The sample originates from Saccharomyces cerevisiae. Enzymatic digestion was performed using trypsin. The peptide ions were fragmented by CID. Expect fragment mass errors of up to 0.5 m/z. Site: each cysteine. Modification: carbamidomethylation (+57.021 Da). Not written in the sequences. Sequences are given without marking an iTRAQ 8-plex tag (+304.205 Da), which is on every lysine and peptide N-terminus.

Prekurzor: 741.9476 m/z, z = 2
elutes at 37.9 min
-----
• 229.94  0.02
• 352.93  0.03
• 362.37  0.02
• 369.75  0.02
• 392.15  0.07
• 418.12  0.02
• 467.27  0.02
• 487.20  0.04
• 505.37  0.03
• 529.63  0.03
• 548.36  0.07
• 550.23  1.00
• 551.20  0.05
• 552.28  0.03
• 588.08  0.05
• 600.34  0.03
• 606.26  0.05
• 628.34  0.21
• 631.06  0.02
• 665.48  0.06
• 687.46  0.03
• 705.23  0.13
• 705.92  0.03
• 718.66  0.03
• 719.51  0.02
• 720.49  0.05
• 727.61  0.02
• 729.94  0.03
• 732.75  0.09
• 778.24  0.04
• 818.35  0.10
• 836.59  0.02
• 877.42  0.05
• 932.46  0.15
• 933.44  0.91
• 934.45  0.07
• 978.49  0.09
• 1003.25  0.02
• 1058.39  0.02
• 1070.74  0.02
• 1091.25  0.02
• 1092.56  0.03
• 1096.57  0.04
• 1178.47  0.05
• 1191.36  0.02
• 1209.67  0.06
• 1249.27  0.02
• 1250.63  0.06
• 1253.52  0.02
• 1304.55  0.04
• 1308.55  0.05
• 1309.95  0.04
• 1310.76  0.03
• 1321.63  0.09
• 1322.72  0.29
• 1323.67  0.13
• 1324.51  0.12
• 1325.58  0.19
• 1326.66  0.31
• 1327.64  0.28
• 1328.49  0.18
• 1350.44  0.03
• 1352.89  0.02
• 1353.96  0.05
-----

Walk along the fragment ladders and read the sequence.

At charge 2+, a precursor m/z of 741.9476 gives a neutral mass of 1481.881 Da.

The y ions, taken from the C-terminus, build up from water plus a proton (19.018):
y 550.23: +531.21 = a gap, perhaps K(+304.21) + V
y 778.24: +228.01 = a gap, perhaps D + L/I, or E + V, or M + P, or N + N
y 877.42: +99.18 = V
y 978.49: +101.07 = T
Step from the final y ion to the whole peptide (MH+): 504.40 = a gap, perhaps A + E, or L/I + S, or T + V, after taking off the terminal +304.21

b series read N-terminus first; origin at a proton (1.007):
b1 392.15: +391.14 = S with the terminal +304.21
b2 505.37: +113.22 = L/I
b3 606.26: +100.89 = T
b4 705.23: +98.97 = V
b5 818.35: +113.12 = L/I
b6 933.44: +115.09 = D
b7 1096.57: +163.13 = Y
b8 1209.67: +113.10 = L/I
b9 1308.55: +98.88 = V
From the end of the b ladder to the whole peptide (MH+, less water): 156.33 = R

For the matched peptide, SLTVLDYLVR, the calculated mass is 1481.876 Da. Telling L from I takes more than these masses.

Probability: 99%
Interpreted peaks: 550.23 is y4 | 933.44 is b6 | 705.23 is b4 | 818.35 is b5 | 732.75 is precursor-H2O++ | 978.49 is y8 | 934.45 is b6 13C | 392.15 is b1 | 1209.67 is b8 | 1308.55 is b9 | 551.20 is y4 13C | 606.26 is b3 | 877.42 is y7 | 487.20 is b2-H2O | 1096.57 is b7 | 778.24 is y6 | 687.46 is b4-H2O | 505.37 is b2